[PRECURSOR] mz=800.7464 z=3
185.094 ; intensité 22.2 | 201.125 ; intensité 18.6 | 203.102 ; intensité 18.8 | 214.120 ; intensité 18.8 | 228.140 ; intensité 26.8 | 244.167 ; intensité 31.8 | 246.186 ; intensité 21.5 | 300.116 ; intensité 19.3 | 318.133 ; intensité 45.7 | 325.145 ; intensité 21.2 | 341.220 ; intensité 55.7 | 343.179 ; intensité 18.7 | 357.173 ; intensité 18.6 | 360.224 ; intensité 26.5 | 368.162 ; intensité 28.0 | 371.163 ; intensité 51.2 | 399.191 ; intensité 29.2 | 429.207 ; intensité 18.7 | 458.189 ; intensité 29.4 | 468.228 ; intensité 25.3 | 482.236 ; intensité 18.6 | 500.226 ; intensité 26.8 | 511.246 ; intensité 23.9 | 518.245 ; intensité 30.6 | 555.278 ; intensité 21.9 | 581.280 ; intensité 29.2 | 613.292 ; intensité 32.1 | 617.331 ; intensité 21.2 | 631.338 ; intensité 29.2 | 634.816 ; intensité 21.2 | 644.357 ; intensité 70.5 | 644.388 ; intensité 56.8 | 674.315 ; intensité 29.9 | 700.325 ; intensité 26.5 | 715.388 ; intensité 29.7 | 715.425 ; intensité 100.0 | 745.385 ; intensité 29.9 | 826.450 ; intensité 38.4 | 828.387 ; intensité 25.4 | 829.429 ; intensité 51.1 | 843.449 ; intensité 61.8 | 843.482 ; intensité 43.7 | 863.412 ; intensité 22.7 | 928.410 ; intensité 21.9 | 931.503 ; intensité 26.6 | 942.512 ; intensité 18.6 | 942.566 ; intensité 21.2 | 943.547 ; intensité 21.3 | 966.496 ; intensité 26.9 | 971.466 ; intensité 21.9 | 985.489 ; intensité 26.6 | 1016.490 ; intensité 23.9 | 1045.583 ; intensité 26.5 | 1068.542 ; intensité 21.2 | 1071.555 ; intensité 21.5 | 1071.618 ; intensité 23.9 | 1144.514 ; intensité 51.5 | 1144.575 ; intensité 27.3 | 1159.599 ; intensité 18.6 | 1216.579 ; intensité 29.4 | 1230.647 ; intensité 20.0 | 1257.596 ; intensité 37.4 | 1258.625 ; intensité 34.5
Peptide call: TTDLSIQSPSADLEVQAGQVNVK
Match confidence: fairly confident
Close rivals: n/a
Molecular formula: C101H170N28O39 | Theoretical neutral mass: 2399.2180 Da | Precursor error: -0.3 ppm | Explained intensity: 27% | Bond coverage: 10 of 22 | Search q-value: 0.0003 | Species: Homo sapiens
Peak labels:
185.094 ; intensité 22.2 "b2-H2O" | 201.125 ; intensité 18.6 "?" | 203.102 ; intensité 18.8 "b2" | 214.120 ; intensité 18.8 "?" | 228.140 ; intensité 26.8 "?" | 244.167 ; intensité 31.8 "?" | 246.186 ; intensité 21.5 "y2" | 300.116 ; intensité 19.3 "b3-H2O" | 318.133 ; intensité 45.7 "b3" | 325.145 ; intensité 21.2 "?" | 341.220 ; intensité 55.7 "?" | 343.179 ; intensité 18.7 "?" | 357.173 ; intensité 18.6 "?" | 360.224 ; intensité 26.5 "y3" | 368.162 ; intensité 28.0 "?" | 371.163 ; intensité 51.2 "?" | 399.191 ; intensité 29.2 "?" | 429.207 ; intensité 18.7 "?" | 458.189 ; intensité 29.4 "?" | 468.228 ; intensité 25.3 "?" | 482.236 ; intensité 18.6 "?" | 500.226 ; intensité 26.8 "b5-H2O" | 511.246 ; intensité 23.9 "?" | 518.245 ; intensité 30.6 "b5" | 555.278 ; intensité 21.9 "?" | 581.280 ; intensité 29.2 "?" | 613.292 ; intensité 32.1 "?" | 617.331 ; intensité 21.2 "?" | 631.338 ; intensité 29.2 "b6" | 634.816 ; intensité 21.2 "?" | 644.357 ; intensité 70.5 "?" | 644.388 ; intensité 56.8 "y6" | 674.315 ; intensité 29.9 "?" | 700.325 ; intensité 26.5 "?" | 715.388 ; intensité 29.7 "?" | 715.425 ; intensité 100.0 "y7" | 745.385 ; intensité 29.9 "?" | 826.450 ; intensité 38.4 "y8-NH3" | 828.387 ; intensité 25.4 "?" | 829.429 ; intensité 51.1 "?" | 843.449 ; intensité 61.8 "?" | 843.482 ; intensité 43.7 "y8" | 863.412 ; intensité 22.7 "?" | 928.410 ; intensité 21.9 "?" | 931.503 ; intensité 26.6 "?" | 942.512 ; intensité 18.6 "?" | 942.566 ; intensité 21.2 "?" | 943.547 ; intensité 21.3 "?" | 966.496 ; intensité 26.9 "?" | 971.466 ; intensité 21.9 "?" | 985.489 ; intensité 26.6 "?" | 1016.490 ; intensité 23.9 "?" | 1045.583 ; intensité 26.5 "?" | 1068.542 ; intensité 21.2 "?" | 1071.555 ; intensité 21.5 "?" | 1071.618 ; intensité 23.9 "?" | 1144.514 ; intensité 51.5 "?" | 1144.575 ; intensité 27.3 "?" | 1159.599 ; intensité 18.6 "?" | 1216.579 ; intensité 29.4 "b12" | 1230.647 ; intensité 20.0 "?" | 1257.596 ; intensité 37.4 "?" | 1258.625 ; intensité 34.5 "?"

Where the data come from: Organism: Homo sapiens. Enzyme used for proteolysis: trypsin. Instrument: TripleTOF 5600.